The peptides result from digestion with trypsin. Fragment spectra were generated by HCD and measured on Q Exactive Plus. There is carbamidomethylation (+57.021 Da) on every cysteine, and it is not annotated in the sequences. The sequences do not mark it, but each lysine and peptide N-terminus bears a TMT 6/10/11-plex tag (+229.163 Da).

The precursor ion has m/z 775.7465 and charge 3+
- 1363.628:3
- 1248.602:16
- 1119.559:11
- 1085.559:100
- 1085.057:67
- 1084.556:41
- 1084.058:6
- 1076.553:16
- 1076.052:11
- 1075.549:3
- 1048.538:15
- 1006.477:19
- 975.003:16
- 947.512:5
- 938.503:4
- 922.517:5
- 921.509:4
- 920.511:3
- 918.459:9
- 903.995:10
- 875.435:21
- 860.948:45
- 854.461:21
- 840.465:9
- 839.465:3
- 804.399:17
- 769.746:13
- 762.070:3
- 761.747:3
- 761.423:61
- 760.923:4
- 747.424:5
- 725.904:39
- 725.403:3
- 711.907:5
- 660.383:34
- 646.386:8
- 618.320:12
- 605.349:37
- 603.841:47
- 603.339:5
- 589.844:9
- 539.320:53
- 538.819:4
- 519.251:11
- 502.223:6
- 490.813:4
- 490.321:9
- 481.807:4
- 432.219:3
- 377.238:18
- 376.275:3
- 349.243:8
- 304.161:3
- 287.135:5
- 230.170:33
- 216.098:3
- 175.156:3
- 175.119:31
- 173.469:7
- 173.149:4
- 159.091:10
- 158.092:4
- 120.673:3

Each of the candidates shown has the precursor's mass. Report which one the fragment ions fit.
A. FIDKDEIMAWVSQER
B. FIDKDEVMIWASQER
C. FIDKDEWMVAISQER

The answer is A. In terms of matched b and y ions, the counts are 27 for A, 19 for B and 19 for C.

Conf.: very strong, 99%
Peak annotations:
- y1-NH3, 158.09
- imm. W, 159.09
- y1, 175.12
- internal SQ, 216.10
- cleaved tag, 230.17
- y2-NH3, 287.14
- y2, 304.16
- a1, 349.24
- b1, 377.24
- y3, 432.22
- b4++, 481.81
- b2, 490.32
- y4-NH3, 502.22
- y4, 519.25
- b5++, 539.32
- b6++, 603.84
- b3, 605.35
- y5, 618.32
- b7++, 660.38
- b8++, 725.90
- b9++, 761.42
- precursor-H2O+++, 769.75
- y6, 804.40
- b10++, 854.46
- y12++, 860.95
- y7, 875.44
- b11++, 904.00
- y13++, 918.46
- b12-H2O++, 938.50
- b12++, 947.51
- y14++, 975.00
- y8, 1006.48
- b14++, 1076.05
- b14++ 13C, 1076.55
- y9, 1119.56
- y10, 1248.60
- y11, 1363.63